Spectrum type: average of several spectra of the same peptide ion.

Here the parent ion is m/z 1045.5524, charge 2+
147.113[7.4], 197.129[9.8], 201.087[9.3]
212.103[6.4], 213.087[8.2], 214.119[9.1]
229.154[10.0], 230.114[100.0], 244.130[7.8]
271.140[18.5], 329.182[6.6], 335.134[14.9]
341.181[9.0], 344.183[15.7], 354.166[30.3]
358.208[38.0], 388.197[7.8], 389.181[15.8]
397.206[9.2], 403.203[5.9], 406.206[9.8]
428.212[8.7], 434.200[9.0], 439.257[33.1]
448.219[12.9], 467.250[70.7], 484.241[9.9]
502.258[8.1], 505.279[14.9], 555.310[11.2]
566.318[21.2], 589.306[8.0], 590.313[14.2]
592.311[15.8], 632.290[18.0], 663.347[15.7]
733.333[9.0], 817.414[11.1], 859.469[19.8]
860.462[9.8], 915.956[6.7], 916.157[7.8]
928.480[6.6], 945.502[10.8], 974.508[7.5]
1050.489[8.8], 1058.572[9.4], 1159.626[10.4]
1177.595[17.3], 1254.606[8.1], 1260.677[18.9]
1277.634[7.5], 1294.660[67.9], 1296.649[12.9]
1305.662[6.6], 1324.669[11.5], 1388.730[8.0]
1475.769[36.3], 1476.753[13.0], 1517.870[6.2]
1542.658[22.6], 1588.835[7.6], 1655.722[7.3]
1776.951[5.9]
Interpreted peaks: y1 (147.113), y5 (590.313), y8 (945.502), y9 (1058.572), y10 (1159.626), y11 (1260.677), y12 (1388.730), y13 (1475.769), y14 (1588.835), y16 (1776.951), b2 (201.087), b5 (502.258), y8-NH3 (928.480), b4-H2O (397.206), b5-H2O (484.241), y13 M+1 (1476.753)
Best candidate: EALTSISQTTLQNLSNLEK (secure, 99%)
Modified residues: none; Chemical formula: C88H152N24O34; Explained intensity: 19%; Bond coverage: 11 of 18; Species: Escherichia coli; Residues whose order the peaks leave open: E1-A2, T4-S5, Q12-L14, S15-E18

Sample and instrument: The sample originates from Escherichia coli. These are HCD spectra.